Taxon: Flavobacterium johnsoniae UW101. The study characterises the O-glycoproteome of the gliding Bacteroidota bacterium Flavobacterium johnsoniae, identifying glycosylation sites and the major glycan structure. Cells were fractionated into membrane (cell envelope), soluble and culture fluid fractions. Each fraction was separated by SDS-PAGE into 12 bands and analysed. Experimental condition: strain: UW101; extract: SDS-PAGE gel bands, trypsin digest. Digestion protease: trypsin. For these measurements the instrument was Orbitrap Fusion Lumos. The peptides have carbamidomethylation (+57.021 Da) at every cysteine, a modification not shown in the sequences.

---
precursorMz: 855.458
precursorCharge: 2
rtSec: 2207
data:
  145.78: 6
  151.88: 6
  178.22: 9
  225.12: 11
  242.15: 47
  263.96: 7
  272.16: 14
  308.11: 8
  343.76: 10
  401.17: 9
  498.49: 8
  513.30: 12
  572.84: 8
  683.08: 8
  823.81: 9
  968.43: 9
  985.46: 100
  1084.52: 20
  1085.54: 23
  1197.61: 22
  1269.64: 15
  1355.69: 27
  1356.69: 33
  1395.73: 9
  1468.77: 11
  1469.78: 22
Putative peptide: IQISALVPYHFHER
Probability correct: 90%
Runners-up: nothing close
Formula: C80H120N22O20
Calculated monoisotopic mass: 1708.9049 Da
Bonds covered: 5 of 13
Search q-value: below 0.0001
Source protein: Transporter (Fjoh_5008, A5F9W0)
Species: Flavobacterium johnsoniae
Stretches of unproven order: I1-Q2, S4-A5, P8-R14
Peak assignments:
  225.12 b2-NH3
  242.15 b2
  272.16 ISA internal
  513.30 b5
  968.43 y7-NH3
  985.46 y7
  1084.52 y8
  1085.54 y8 isotope
  1197.61 y9
  1355.69 y11
  1356.69 y11 isotope
  1468.77 y12